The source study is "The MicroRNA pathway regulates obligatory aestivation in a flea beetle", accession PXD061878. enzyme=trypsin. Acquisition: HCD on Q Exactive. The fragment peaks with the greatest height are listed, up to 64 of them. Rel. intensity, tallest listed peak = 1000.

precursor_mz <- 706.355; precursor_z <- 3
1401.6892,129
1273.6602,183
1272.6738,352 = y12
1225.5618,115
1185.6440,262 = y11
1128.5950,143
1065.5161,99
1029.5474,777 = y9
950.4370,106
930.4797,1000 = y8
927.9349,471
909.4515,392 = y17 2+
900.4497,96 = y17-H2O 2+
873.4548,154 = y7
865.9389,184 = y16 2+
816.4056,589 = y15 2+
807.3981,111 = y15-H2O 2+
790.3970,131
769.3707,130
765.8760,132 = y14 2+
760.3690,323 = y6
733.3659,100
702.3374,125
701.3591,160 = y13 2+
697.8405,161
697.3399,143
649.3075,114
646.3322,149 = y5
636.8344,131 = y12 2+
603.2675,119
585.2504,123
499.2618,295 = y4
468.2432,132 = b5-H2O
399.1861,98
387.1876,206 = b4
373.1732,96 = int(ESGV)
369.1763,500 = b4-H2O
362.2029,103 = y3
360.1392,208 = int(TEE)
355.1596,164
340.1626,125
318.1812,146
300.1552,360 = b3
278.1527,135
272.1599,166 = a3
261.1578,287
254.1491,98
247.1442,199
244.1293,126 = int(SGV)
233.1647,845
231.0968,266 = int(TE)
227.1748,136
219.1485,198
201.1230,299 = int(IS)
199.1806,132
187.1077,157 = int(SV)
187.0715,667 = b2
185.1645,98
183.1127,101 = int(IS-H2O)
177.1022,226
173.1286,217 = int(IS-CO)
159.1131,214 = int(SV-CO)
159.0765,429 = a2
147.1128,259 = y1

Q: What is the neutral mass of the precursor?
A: Result 2116.043 Da; calc: (m/z − 1.00728) × 3.

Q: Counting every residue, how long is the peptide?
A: 20 residues.

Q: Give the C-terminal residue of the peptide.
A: K, that is, lysine.

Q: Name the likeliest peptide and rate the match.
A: DAISVTEESGVVGLNFHQSK
Confidence in the match: 0.99

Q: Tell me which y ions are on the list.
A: y1, y3, y4, y5, y6, y7, y8, y9, y11, y12, y13, y14, y15, y16 and y17.